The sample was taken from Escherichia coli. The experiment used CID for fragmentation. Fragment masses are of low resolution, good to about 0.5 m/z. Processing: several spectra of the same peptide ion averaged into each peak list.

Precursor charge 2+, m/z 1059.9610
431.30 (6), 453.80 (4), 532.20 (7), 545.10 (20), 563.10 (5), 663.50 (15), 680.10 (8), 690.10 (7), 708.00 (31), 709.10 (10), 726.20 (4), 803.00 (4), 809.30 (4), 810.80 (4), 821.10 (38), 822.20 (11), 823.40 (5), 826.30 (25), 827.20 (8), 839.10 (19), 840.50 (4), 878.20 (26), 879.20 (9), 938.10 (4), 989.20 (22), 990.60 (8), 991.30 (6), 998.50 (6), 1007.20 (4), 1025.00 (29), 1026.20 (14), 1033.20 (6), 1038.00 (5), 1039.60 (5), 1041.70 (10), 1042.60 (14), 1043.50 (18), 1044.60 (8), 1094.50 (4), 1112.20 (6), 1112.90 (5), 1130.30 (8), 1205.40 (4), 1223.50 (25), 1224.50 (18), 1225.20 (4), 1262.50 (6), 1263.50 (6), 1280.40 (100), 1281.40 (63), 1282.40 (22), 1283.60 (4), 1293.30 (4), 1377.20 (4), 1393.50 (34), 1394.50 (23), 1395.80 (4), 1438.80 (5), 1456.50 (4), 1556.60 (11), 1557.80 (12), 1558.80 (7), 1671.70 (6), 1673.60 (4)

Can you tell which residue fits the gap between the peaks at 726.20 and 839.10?
It works out to 112.90, which fits leucine or isoleucine (L/I) (residue mass 113.08).

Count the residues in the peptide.
18 residues long.

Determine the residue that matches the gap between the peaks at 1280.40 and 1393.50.
The residue matching the gap of 113.10 is leucine or isoleucine (L/I), residue mass 113.08.

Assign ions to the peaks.
* 431.30 = y4
* 532.20 = y5
* 545.10 = b5-H2O
* 563.10 = b5
* 663.50 = y6
* 708.00 = b6-H2O
* 709.10 = b6-H2O iso1
* 726.20 = b6
* 809.30 = y7-NH3
* 821.10 = b7-H2O
* 822.20 = b7-H2O iso1
* 826.30 = y7
* 827.20 = y7 iso1
* 839.10 = b7
* 878.20 = b8-H2O
* 879.20 = b8-H2O iso1
* 989.20 = y8
* 1043.50 = b9
* 1044.60 = b9 iso1
* 1112.20 = b10-H2O
* 1130.30 = b10
* 1205.40 = y10-H2O
* 1223.50 = y10
* 1224.50 = y10 iso1
* 1262.50 = y11-H2O
* 1280.40 = y11
* 1281.40 = y11 iso1
* 1293.30 = b11
* 1393.50 = y12
* 1394.50 = y12 iso1
* 1456.50 = b12
* 1556.60 = y13
* 1671.70 = y14

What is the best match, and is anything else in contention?
EGTC(+57.02)DYLGFSYYMTNAVK, probability 99%

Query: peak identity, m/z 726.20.
m/z 726.20 is assigned as b6, that is, the first 6 residues (EGTCDY), charge 1+.

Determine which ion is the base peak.
The signal at m/z 1280.40 corresponds to y11, namely the last 11 residues (GFSYYMTNAVK), charge 1+.